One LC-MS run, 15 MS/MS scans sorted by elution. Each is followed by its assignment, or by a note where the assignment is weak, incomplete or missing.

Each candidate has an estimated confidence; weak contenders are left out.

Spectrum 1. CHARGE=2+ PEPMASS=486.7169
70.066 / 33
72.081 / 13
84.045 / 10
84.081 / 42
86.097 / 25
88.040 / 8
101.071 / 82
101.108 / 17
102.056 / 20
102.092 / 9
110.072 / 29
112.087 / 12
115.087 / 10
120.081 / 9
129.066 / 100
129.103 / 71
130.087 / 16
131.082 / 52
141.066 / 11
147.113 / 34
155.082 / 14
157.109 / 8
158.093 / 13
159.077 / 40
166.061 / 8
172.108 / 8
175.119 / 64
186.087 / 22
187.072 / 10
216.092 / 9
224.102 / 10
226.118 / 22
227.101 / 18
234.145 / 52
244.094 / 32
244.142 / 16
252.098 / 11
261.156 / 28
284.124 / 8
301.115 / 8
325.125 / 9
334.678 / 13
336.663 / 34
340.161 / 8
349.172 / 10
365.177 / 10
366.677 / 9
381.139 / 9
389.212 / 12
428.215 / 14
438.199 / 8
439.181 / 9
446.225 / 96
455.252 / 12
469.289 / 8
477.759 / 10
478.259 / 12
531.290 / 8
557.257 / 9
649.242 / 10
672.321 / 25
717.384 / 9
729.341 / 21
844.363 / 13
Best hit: GADGPEPN[Deamidated]SK
Est. probability: 99%
Next best: none close
Mods: deamidation on N8 | Molecular formula: C39H61N11O18 | Calculated monoisotopic mass: 971.4196 Da | Backbone bonds with an ion: 7 of 9 | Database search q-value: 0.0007
Fragment matches:
- immonium P, 70.066
- immonium E-H2O, 84.045
- immonium K-NH3, 84.081
- immonium D, 88.040
- a2, 101.071
- immonium K, 101.108
- immonium E, 102.056
- b2, 129.066
- y1-H2O, 129.103
- y1-NH3, 130.087
- y1, 147.113
- internal GP, 155.082
- internal AD-CO, 159.077
- internal AD, 187.072
- internal PE, 227.101
- y2, 234.145
- b3, 244.094
- internal GPE, 284.124
- b4, 301.115
- y6²⁺, 336.663
- y3, 349.172
- y7²⁺, 365.177
- y4-H2O, 428.215
- internal PEPN[Deamidated], 439.181
- y4, 446.225
- y5-H2O, 557.257
- y6, 672.321
- y7, 729.341
- y8, 844.363

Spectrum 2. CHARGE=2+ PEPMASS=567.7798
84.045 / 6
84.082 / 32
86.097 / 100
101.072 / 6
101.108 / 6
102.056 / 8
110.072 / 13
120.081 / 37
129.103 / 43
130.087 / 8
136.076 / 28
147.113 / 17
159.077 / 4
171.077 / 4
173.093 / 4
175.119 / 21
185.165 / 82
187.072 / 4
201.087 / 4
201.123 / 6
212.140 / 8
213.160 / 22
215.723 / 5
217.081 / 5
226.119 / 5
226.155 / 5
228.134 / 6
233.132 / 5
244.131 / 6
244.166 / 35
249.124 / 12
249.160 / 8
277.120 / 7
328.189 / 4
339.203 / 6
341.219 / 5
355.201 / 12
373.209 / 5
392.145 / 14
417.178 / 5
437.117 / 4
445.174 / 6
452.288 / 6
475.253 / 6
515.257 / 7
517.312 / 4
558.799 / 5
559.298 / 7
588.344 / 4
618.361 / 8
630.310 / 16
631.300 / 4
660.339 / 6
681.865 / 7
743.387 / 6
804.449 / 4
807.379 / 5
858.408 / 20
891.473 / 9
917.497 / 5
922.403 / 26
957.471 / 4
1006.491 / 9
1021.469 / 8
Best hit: IVDM[Oxidation]C[Propionamide]IEPK
Est. probability: 75%
Next best: none close
Fragment matches:
- immonium E-H2O, 84.045
- immonium K-NH3, 84.082
- immonium L/I, 86.097
- immonium K, 101.108
- immonium E, 102.056
- y1-H2O, 129.103
- y1-NH3, 130.087
- y1, 147.113
- a2, 185.165
- b2, 213.160
- y2-H2O, 226.155
- y2, 244.166
- b3, 328.189
- y3-H2O, 355.201
- y3, 373.209
- internal C[Propionamide]IE, 417.178
- internal DM[Oxidation]C[Propionamide], 437.117
- y5, 660.339
- y6, 807.379
- y7-CH4SO, 858.408
- y7, 922.403
- y8-CH4SO, 957.471
- y8, 1021.469

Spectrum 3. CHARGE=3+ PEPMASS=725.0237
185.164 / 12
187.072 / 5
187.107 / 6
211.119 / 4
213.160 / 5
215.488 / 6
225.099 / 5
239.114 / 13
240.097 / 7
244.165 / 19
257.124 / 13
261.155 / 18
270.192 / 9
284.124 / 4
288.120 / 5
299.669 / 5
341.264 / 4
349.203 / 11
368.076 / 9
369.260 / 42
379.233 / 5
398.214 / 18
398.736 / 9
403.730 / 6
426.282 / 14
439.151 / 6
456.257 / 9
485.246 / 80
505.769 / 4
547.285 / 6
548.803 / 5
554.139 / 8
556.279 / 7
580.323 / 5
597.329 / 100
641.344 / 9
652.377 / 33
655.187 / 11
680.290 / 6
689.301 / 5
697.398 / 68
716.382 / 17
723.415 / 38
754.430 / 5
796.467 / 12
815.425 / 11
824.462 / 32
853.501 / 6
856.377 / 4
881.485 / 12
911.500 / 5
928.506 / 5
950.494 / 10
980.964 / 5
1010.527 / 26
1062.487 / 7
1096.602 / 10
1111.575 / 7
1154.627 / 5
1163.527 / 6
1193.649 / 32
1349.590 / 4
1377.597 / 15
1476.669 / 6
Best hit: RIVGPEATGETC[Trioxidation]DVVISHGGK
Est. probability: 90%
Next best: none close
Mods: trioxidation on C12 | Molecular formula: C89H149N27O34S | Calculated monoisotopic mass: 2172.0481 Da | Backbone bonds with an ion: 16 of 20 | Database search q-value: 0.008
Fragment matches:
- internal IV-CO, 185.164
- internal GE, 187.072
- y2-NH3, 187.107
- internal IV, 213.160
- internal SH, 225.099
- y3, 261.155
- b2, 270.192
- internal GPE, 284.124
- internal TGE, 288.120
- y6²⁺, 299.669
- a3, 341.264
- y7²⁺, 349.203
- internal TC[Trioxidation]D, 368.076
- b3, 369.260
- y4, 398.214
- y8²⁺, 398.736
- b8-H2O²⁺, 403.730
- b4, 426.282
- y5, 485.246
- b10²⁺, 505.769
- b11-H2O²⁺, 547.285
- y6-H2O, 580.323
- b6, 652.377
- b13-H2O²⁺, 680.290
- b13²⁺, 689.301
- y7, 697.398
- b7, 723.415
- y8, 796.467
- b8, 824.462
- b9, 881.485
- y9, 911.500
- b10, 1010.527
- y10, 1062.487
- b11, 1111.575
- y11, 1163.527
- y13, 1349.590
- b13, 1377.597
- b14, 1476.669

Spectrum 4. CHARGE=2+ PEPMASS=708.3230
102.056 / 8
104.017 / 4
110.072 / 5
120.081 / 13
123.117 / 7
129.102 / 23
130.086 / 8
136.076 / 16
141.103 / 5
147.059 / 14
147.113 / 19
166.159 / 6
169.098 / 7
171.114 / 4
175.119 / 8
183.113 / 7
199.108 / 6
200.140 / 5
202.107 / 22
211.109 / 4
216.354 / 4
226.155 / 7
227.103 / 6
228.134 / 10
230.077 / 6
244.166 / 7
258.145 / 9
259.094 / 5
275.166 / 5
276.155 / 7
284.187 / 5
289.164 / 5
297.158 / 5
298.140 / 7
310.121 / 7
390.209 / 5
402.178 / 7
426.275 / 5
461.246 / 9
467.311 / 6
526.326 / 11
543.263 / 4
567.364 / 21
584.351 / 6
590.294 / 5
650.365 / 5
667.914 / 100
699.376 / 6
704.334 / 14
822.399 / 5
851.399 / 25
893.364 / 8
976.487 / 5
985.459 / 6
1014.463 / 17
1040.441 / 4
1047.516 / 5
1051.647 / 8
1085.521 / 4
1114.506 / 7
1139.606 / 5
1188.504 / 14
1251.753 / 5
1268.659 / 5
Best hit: INC[Propionamide]YFNEATGGR
Est. probability: 75%
Next best: none close
Fragment matches:
- immonium E, 102.056
- immonium F, 120.081
- immonium Y, 136.076
- y1, 175.119
- a2, 200.140
- b2-NH3, 211.109
- b2, 228.134
- y3, 289.164
- y4, 390.209
- b3, 402.178
- y5, 461.246
- y6, 590.294
- y7, 704.334
- y8, 851.399
- y9, 1014.463
- y10, 1188.504

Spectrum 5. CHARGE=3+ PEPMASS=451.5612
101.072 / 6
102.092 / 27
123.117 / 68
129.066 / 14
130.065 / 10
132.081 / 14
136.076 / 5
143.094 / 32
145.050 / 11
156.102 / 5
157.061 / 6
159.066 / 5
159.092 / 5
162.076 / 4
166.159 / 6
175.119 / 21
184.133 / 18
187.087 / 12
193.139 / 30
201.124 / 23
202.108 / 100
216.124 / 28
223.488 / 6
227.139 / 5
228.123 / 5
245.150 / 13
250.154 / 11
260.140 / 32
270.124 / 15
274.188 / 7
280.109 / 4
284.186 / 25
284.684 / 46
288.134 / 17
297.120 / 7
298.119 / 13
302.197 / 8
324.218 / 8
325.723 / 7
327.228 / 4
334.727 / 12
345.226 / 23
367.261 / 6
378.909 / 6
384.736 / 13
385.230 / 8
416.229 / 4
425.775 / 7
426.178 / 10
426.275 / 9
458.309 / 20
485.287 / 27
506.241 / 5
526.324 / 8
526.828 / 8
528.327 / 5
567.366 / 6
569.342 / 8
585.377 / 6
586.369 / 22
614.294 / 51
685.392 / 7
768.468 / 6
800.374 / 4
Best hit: unidentified

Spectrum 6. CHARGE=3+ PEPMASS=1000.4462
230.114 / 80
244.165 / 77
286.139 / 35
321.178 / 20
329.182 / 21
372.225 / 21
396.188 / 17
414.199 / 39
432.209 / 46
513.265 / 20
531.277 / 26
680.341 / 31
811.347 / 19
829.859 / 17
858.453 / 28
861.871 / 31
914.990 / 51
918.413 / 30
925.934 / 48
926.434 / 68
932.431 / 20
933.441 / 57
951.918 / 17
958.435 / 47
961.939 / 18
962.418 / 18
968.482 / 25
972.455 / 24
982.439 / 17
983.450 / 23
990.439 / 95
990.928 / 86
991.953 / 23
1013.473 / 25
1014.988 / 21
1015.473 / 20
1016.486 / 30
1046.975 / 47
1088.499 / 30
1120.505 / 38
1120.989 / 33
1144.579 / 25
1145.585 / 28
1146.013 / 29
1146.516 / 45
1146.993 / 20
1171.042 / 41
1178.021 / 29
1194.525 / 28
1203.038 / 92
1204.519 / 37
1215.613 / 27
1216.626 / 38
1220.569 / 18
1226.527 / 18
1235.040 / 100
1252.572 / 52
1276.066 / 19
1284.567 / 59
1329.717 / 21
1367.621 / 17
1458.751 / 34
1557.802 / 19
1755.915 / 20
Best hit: TTTQVNDM[Oxidation]LGSITGTTSMDAFDRM[Dioxidation]TEK
Est. probability: 20%
Next best: TTTQVNDM[Oxidation]LGSITGTTSM[Dioxidation]DAFDRMTEK [15%]
Fragment matches (top candidate):
- b3-H2O, 286.139
- internal TQV, 329.182
- b4-H2O, 414.199
- b4, 432.209
- b5-H2O, 513.265
- b5, 531.277
- y6, 811.347
- y15²⁺, 861.871
- y16²⁺, 918.413
- y7, 958.435
- y17²⁺, 961.939
- y18²⁺, 990.439
- y19²⁺, 1046.975
- y20-CH4SO²⁺, 1088.499
- y20²⁺, 1120.505
- y21-CH4SO²⁺, 1146.013
- b11-H2O, 1146.516
- y21²⁺, 1178.021
- y22-CH4SO²⁺, 1203.038
- y22-NH3²⁺, 1226.527
- y22²⁺, 1235.040
- y23-CH4SO²⁺, 1252.572
- y23-NH3²⁺, 1276.066
- y23²⁺, 1284.567

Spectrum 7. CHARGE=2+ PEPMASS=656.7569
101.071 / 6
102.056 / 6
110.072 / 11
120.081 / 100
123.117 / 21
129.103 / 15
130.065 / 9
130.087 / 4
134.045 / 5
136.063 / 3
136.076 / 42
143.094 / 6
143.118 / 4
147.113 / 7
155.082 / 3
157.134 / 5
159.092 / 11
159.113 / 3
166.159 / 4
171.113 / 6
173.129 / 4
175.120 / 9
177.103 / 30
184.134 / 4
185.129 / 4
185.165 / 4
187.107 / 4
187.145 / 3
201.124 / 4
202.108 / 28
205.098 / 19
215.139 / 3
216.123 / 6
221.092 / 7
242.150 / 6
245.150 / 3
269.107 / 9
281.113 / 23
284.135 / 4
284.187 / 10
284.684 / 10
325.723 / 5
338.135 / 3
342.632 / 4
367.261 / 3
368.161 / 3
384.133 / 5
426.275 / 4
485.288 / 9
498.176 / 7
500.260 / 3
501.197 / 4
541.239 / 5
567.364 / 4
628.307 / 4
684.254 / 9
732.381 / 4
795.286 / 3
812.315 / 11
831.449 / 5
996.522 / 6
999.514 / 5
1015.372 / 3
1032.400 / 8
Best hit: MHDNWQYGFD
Est. probability: 99%
Next best: none close
Mods: none | Molecular formula: C59H73N15O18S | Calculated monoisotopic mass: 1311.4979 Da | Backbone bonds with an ion: 8 of 9 | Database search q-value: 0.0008 | Cleavage: one end was not made by the enzyme
Fragment matches:
- immonium Q, 101.071
- immonium H, 110.072
- immonium F, 120.081
- y1, 134.045
- immonium Y, 136.076
- immonium W, 159.092
- internal GF-CO, 177.103
- internal GF, 205.098
- internal YG, 221.092
- b2, 269.107
- y2, 281.113
- y3, 338.135
- b5²⁺, 342.632
- internal YGF, 368.161
- b3, 384.133
- b4, 498.176
- y4, 501.197
- b5, 684.254
- b6-NH3, 795.286
- b6, 812.315
- b8-NH3, 1015.372
- b8, 1032.400

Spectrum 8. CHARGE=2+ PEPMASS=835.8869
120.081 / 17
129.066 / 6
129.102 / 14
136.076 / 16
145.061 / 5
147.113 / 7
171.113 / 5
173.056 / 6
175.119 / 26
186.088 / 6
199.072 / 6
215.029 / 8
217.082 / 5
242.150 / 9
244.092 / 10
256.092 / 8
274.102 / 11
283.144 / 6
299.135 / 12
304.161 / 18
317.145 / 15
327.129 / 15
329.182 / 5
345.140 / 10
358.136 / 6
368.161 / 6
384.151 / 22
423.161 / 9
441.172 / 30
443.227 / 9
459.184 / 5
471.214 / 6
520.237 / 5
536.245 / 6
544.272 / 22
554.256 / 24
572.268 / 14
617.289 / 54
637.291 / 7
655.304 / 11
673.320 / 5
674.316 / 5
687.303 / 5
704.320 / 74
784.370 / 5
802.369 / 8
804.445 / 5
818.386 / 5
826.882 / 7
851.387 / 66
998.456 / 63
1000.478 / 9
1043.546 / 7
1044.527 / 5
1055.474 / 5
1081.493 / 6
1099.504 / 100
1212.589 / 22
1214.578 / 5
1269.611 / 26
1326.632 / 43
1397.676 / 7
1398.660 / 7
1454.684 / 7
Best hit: TN[Deamidated]GAGGLTFFSPSEER
Est. probability: 98%
Next best: none close
Mods: deamidation on N2 | Molecular formula: C72H107N19O27 | Calculated monoisotopic mass: 1669.7584 Da | Backbone bonds with an ion: 13 of 15 | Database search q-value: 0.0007
Fragment matches:
- immonium F, 120.081
- internal GA, 129.066
- internal N[Deamidated]G-CO, 145.061
- internal GL, 171.113
- internal N[Deamidated]G, 173.056
- y1, 175.119
- internal GAG, 186.088
- b2-H2O, 199.072
- b2, 217.082
- internal N[Deamidated]GA, 244.092
- b3-H2O, 256.092
- b3, 274.102
- y2, 304.161
- a4, 317.145
- b4-H2O, 327.129
- internal GGLT, 329.182
- b4, 345.140
- b5-H2O, 384.151
- b6-H2O, 441.172
- b6, 459.184
- y4, 520.237
- a7, 544.272
- b7-H2O, 554.256
- b7, 572.268
- y5, 617.289
- b8-H2O, 655.304
- b8, 673.320
- y6, 704.320
- b9-H2O, 802.369
- parent-H2O²⁺, 826.882
- y7, 851.387
- y8, 998.456
- y9-H2O, 1081.493
- y9, 1099.504
- y10, 1212.589
- y11, 1269.611
- y12, 1326.632
- y13, 1397.676
- y14, 1454.684

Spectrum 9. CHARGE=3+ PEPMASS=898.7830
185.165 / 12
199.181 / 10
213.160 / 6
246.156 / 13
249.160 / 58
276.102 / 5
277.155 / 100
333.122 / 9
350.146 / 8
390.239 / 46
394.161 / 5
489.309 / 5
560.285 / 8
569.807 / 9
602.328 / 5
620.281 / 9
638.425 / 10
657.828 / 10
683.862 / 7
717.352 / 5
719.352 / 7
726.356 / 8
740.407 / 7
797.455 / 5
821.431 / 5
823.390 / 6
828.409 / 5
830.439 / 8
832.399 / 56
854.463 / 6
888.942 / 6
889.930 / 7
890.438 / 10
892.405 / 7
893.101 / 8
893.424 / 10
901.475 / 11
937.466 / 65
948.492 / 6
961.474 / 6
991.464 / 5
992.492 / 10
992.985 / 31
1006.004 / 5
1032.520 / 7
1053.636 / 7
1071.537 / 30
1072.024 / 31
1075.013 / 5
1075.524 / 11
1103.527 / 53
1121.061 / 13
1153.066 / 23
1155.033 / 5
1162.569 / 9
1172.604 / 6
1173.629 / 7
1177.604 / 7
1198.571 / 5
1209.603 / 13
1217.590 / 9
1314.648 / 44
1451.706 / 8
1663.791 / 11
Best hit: IYLVGM[Oxidation]QPLPDHPGGAAELVC[Carbamidomethyl]E[Methyl]AAR
Est. probability: 85%
Next best: none close
Mods: oxidation on M6, carbamidomethylation on C21 and methylation on E22 | Molecular formula: C118H188N32O36S2 | Calculated monoisotopic mass: 2693.3305 Da | Backbone bonds with an ion: 15 of 24 | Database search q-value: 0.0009
Fragment matches:
- internal LV-CO, 185.165
- internal LV, 213.160
- y2, 246.156
- a2, 249.160
- internal M[Oxidation]Q, 276.102
- b2, 277.155
- internal GM[Oxidation]Q, 333.122
- internal PDH, 350.146
- b3, 390.239
- b4, 489.309
- internal PLPDH, 560.285
- y5, 620.281
- y13²⁺, 657.828
- y14-H2O²⁺, 717.352
- y6, 719.352
- y14²⁺, 726.356
- b7, 821.431
- y16²⁺, 832.399
- y17²⁺, 888.942
- parent-NH3³⁺, 893.101
- y18²⁺, 937.466
- y8, 961.474
- y19-H2O²⁺, 992.492
- y19-NH3²⁺, 992.985
- y9, 1032.520
- y20²⁺, 1075.013
- y20²⁺+i, 1075.524
- y21²⁺, 1103.527
- y22-CH4SO²⁺, 1121.061
- y22²⁺, 1153.066
- y23-CH4SO²⁺, 1177.604
- y23²⁺, 1209.603
- y12, 1217.590
- y13, 1314.648
- y14, 1451.706
- y16, 1663.791

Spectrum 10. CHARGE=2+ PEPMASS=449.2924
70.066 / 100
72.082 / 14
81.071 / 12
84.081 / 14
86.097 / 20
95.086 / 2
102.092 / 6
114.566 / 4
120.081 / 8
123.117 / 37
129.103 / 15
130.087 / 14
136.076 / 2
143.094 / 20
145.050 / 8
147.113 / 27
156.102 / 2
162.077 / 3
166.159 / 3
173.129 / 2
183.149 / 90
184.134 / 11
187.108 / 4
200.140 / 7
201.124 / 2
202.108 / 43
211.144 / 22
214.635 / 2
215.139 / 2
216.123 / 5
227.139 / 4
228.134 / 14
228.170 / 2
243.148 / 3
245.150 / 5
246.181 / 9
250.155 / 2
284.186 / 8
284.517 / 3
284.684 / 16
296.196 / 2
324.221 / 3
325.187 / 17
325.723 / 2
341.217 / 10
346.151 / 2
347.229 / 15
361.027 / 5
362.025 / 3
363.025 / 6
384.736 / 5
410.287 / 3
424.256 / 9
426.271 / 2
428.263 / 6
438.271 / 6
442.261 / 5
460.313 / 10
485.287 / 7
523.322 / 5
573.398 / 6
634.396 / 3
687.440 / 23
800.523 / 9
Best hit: PLNILTVK
Est. probability: 99%
Next best: none close
Mods: none | Molecular formula: C42H76N10O11 | Calculated monoisotopic mass: 896.5695 Da | Backbone bonds with an ion: 7 of 7 | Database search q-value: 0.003 | Cleavage: one end was not made by the enzyme
Fragment matches:
- immonium P, 70.066
- immonium V, 72.082
- immonium K-NH3, 84.081
- immonium L/I, 86.097
- y1-H2O, 129.103
- y1-NH3, 130.087
- y1, 147.113
- internal TV-CO, 173.129
- a2, 183.149
- internal LN-CO, 200.140
- internal TV, 201.124
- b2, 211.144
- internal LT, 215.139
- internal LN, 228.134
- y2-H2O, 228.170
- y2, 246.181
- b3, 325.187
- internal LNI, 341.217
- y3, 347.229
- b4, 438.271
- y4, 460.313
- y5, 573.398
- b6-H2O, 634.396
- y6, 687.440
- y7, 800.523

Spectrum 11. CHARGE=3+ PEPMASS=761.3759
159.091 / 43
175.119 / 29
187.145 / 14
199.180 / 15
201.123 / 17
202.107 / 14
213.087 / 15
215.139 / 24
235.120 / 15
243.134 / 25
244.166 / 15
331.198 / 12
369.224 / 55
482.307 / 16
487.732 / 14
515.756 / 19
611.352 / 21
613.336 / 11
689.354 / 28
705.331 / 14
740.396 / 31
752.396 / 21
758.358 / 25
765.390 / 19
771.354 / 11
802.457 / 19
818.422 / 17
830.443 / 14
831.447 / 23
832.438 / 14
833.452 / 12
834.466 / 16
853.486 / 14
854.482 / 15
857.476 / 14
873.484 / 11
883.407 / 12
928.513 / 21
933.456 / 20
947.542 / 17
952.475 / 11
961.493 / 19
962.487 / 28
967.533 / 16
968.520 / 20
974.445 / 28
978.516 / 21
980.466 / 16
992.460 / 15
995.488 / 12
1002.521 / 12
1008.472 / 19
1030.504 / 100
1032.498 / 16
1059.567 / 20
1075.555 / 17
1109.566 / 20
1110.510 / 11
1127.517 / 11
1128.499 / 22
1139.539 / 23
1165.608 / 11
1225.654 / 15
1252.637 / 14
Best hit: DTPHLTNSNFWNLEELPPR selected as M+2
Est. probability: 98%
Next best: none close
Mods: none | Molecular formula: C102H150N28O32 | Calculated monoisotopic mass: 2279.0971 Da | Backbone bonds with an ion: 8 of 18 | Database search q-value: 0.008
Fragment matches:
- immonium W, 159.091
- y1, 175.119
- y3, 369.224
- y4, 482.307
- y5, 611.352
- y6, 740.396
- y7, 853.486
- y7+i, 854.482
- y8, 967.533
- b10, 1127.517

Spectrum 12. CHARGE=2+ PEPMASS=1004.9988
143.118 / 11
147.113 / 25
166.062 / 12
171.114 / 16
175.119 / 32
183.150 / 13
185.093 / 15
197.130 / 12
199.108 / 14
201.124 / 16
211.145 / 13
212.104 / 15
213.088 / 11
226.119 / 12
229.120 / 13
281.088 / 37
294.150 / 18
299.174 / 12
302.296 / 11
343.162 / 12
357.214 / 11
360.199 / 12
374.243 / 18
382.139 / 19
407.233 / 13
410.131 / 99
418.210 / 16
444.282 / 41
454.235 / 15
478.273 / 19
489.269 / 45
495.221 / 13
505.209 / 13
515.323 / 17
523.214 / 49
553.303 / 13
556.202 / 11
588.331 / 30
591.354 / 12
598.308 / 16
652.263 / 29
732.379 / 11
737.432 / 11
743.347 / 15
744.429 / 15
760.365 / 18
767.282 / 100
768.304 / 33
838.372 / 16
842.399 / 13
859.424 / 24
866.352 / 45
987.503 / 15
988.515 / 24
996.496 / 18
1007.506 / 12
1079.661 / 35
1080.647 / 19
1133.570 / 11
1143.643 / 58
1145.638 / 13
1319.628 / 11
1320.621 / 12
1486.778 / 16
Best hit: [Formyl]-HDEIEDVPNLEVLALM[Oxidation]K
Est. probability: 90%
Next best: none close
Mods: formylation on the N-terminus and oxidation on M16 | Molecular formula: C87H141N21O31S | Calculated monoisotopic mass: 2007.9823 Da | Backbone bonds with an ion: 12 of 16 | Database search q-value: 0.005
Fragment matches:
- y1, 147.113
- b1, 166.062
- internal VP, 197.130
- internal EV-CO, 201.124
- internal PN, 212.104
- internal EV, 229.120
- b2, 281.088
- y2, 294.150
- a3, 382.139
- y3, 407.233
- b3, 410.131
- y4, 478.273
- a4, 495.221
- b4-H2O, 505.209
- b4, 523.214
- y5, 591.354
- b5, 652.263
- b6, 767.282
- b7, 866.352
- parent-NH3²⁺, 996.496
- y10, 1143.643
- y13, 1486.778

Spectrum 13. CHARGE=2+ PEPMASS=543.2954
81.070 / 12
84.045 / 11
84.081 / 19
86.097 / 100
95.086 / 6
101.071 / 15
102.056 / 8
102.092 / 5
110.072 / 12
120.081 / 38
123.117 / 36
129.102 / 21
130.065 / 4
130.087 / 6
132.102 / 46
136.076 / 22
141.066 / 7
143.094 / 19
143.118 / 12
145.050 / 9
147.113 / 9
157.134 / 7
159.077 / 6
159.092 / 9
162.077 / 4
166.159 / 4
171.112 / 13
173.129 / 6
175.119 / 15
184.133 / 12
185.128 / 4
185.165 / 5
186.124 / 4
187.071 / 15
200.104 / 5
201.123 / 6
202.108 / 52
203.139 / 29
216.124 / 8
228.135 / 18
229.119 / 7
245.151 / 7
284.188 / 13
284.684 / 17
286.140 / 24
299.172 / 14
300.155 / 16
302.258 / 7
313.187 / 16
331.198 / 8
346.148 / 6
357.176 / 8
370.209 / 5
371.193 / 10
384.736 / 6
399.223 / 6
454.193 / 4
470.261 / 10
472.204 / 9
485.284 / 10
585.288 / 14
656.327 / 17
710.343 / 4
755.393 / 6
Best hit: ADVADLAVQAL
Est. probability: 99%
Next best: none close
Mods: none | Molecular formula: C47H80N12O17 | Calculated monoisotopic mass: 1084.5764 Da | Backbone bonds with an ion: 9 of 10 | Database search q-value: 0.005 | Cleavage: one end was not made by the enzyme
Fragment matches:
- immonium Q-NH3, 84.045
- immonium L/I, 86.097
- immonium Q, 101.071
- y1, 132.102
- a2, 159.077
- y2-H2O, 185.128
- b2, 187.071
- y2, 203.139
- b3, 286.140
- internal AVQ, 299.172
- internal ADL, 300.155
- y3-H2O, 313.187
- y3, 331.198
- b4, 357.176
- internal AVQA, 370.209
- internal ADLA, 371.193
- internal VADL, 399.223
- b5-H2O, 454.193
- b5, 472.204
- b6, 585.288
- b7, 656.327
- b8, 755.393

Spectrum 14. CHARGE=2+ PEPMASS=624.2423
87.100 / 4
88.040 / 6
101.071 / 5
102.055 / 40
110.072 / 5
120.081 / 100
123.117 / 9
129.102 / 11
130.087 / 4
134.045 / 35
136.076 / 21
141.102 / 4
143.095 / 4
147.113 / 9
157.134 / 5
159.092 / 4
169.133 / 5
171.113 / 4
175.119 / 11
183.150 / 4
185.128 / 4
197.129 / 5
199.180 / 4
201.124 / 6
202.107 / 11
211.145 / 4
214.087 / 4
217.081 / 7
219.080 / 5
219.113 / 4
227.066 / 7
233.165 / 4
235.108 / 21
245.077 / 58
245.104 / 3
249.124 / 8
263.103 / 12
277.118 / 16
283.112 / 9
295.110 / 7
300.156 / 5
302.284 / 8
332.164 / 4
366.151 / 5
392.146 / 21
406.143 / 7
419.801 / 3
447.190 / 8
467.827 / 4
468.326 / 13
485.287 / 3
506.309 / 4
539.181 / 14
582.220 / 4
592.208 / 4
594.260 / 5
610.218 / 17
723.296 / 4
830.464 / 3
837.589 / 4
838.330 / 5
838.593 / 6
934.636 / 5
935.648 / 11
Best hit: DEFM[Oxidation]ALDFED
Est. probability: 99%
Next best: none close
Mods: oxidation on M4 | Molecular formula: C54H74N10O22S | Calculated monoisotopic mass: 1246.4700 Da | Backbone bonds with an ion: 7 of 9 | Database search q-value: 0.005 | Cleavage: one end was not made by the enzyme
Fragment matches:
- a1, 88.040
- immonium E, 102.055
- immonium F, 120.081
- y1, 134.045
- internal AL-CO, 157.134
- internal AL, 185.128
- a2, 217.081
- internal M[Oxidation]A, 219.080
- b2-H2O, 227.066
- internal DF-CO, 235.108
- b2, 245.077
- internal EF-CO, 249.124
- internal DF, 263.103
- internal EF, 277.118
- internal FM[Oxidation], 295.110
- internal ALD, 300.156
- internal M[Oxidation]AL, 332.164
- internal FM[Oxidation]A, 366.151
- b3, 392.146
- internal M[Oxidation]ALD, 447.190
- b4, 539.181
- a5, 582.220
- b5-H2O, 592.208
- b5, 610.218
- b6, 723.296
- b7, 838.330

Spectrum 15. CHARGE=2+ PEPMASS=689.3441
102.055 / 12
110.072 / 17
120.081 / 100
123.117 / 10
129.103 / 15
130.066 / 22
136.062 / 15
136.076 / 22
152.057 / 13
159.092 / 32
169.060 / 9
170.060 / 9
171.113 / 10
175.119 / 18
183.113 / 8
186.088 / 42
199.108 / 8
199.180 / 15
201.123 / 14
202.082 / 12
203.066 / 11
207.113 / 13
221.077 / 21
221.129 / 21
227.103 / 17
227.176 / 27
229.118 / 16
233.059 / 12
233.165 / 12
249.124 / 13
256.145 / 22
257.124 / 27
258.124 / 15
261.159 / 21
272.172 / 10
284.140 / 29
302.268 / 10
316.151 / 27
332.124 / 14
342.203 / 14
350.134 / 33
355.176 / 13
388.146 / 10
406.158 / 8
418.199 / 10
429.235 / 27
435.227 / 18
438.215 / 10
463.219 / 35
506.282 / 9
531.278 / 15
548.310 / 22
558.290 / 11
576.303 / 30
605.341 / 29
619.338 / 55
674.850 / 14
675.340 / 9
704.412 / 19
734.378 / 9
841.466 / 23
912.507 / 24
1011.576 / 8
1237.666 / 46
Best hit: GQAWLFLGVANSD
Est. probability: 80%
Next best: none close
Fragment matches:
- immonium F, 120.081
- immonium W, 159.092
- b2-NH3, 169.060
- b2, 186.088
- y2-H2O, 203.066
- y2, 221.077
- b3, 257.124
- y4-H2O, 388.146
- y4, 406.158

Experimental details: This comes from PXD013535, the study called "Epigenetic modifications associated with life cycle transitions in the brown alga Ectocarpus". Derived from Ectocarpus siliculosus. Experimental condition: strain: Ec32; material: histones from isolated nuclei; extract: acid-extracted histones, SDS-PAGE gel band, protease digest. Enzyme: trypsin. Instrument and fragmentation method: Q Exactive HF-X, HCD.